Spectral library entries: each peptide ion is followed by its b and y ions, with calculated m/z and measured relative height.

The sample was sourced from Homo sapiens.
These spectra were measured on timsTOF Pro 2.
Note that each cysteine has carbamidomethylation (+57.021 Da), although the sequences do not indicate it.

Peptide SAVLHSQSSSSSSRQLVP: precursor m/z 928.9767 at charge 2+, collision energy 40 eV
508.288 56 b5
723.378 90 b7
810.410 54 b8
1047.543 64 y10
1134.575 39 y11
1245.571 100 b13
1262.634 43 y12
1349.666 52 y13
1486.724 34 y14

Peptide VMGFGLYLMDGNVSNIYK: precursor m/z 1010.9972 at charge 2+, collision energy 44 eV
435.206 55 b4
605.312 53 b6
624.335 45 y5
768.375 48 b7
837.446 31 y7
1009.495 100 y9
1012.499 53 b9
1127.526 52 b10
1140.535 34 y10
1253.620 25 y11
1397.659 23 b13
1416.683 39 y12
1586.788 36 y14

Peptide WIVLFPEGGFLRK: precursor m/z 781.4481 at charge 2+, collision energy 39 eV
300.171 34 b2
399.239 91 b3
512.323 42 b4
620.388 27 y5
659.392 36 b5
677.409 27 y6
806.452 25 y7
885.487 13 b7
903.505 100 y8
1050.573 54 y9
1163.657 38 y10
1262.726 12 y11

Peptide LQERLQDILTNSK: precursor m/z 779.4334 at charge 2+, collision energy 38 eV
234.145 80 y2
348.188 71 y3
449.235 100 y4
527.294 50 b4
562.320 49 y5
640.378 94 b5
675.404 85 y6
768.436 83 b6
790.430 71 y7
883.463 92 b7
918.489 19 y8
996.547 46 b8
1109.631 54 b9
1187.674 18 y10
1210.679 50 b10
1324.722 50 b11

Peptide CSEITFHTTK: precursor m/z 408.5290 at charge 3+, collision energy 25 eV
349.208 47 y3
377.113 34 b3
486.267 59 y4
532.275 37 y9^2+
633.336 29 y5
734.383 100 y6

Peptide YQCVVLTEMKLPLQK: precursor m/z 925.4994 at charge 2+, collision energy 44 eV
452.160 55 b3
485.308 87 y4
551.228 88 b4
598.392 100 y5
650.297 19 b5
726.487 47 y6
763.381 72 b6
857.528 98 y7
864.428 84 b7
986.570 54 y8
993.471 41 b8
1087.618 42 y9
1124.511 56 b9
1200.702 100 y10
1299.771 65 y11
1365.691 58 b11
1398.839 78 y12
1575.827 19 b13

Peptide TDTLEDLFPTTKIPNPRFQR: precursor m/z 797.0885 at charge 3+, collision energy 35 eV
318.130 76 b3
450.246 55 y3
675.283 75 b6
727.915 89 y12^2+
786.911 85 b14^2+
788.367 100 b7
801.449 95 y13^2+
857.991 53 y14^2+
935.436 33 b8
1036.568 63 y17^2+
1087.092 40 y18^2+